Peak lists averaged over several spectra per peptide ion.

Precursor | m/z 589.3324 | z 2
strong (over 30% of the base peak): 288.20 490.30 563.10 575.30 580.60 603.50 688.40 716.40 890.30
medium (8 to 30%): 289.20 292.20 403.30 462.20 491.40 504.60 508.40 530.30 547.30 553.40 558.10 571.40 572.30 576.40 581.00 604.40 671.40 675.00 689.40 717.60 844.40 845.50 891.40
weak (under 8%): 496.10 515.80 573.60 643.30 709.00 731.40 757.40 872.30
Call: LGYQLLSDLR
P(correct): 0.99
PTMs: none | Formula: C53H88N14O16 | Monoisotopic mass: 1176.6503 Da | Share of listed intensity explained: 65% | Backbone bonds with an ion: 6 of 9 | From protein: Pre-mRNA-splicing factor spp42 (spp42, O14187) | Species: Schizosaccharomyces pombe | Residues the ladder does not order: L1-Y3, L9-R10
Labelled peaks: y2 (288.20) | y3 (403.30) | b4 (462.20) | y4 (490.30) | y4+i (491.40) | a5 (547.30) | b5 (575.30) | b5+i (576.40) | precursor-H2O²⁺ (580.60) | y5 (603.50) | y5+i (604.40) | b6-NH3 (671.40) | b6 (688.40) | b6+i (689.40) | y6 (716.40) | y6+i (717.60) | b7-H2O (757.40) | y7 (844.40) | y7+i (845.50) | b8-H2O (872.30)

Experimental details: Biological source: Schizosaccharomyces pombe. The spectra were recorded with CID fragmentation. Low-resolution MS/MS; allow 0.5 m/z on fragment masses.